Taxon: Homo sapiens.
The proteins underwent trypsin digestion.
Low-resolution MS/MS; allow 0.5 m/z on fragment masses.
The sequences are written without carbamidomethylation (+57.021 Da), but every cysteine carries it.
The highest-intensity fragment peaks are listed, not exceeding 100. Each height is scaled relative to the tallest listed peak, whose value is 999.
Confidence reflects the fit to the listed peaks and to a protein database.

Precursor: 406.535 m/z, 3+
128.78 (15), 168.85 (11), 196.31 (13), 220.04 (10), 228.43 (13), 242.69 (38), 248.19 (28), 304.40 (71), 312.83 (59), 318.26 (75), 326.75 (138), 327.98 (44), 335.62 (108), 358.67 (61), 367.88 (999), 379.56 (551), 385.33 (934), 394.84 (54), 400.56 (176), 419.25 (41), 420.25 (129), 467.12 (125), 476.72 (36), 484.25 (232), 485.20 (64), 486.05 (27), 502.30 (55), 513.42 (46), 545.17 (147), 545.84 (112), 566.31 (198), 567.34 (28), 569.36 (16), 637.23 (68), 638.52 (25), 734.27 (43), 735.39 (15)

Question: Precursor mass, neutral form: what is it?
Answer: (m/z − 1.00728) × 3 = 1216.583 Da.

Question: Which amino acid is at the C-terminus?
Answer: It is arginine (R).

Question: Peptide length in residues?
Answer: It contains 10 residues.

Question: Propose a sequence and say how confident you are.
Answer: KM(ox)AHPAM(ox)FPR
How sure: 99%

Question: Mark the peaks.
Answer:
b4++: 242.69
a2: 248.19
b6++: 326.75
y6++: 367.88
y3: 419.25
b4-NH3: 467.12
b4: 484.25
b4 M+1: 485.20
b9-H2O++: 513.42
y9++: 545.17
y4: 566.31
y4 M+1: 567.34
y5: 637.23
y6: 734.27
y6 M+1: 735.39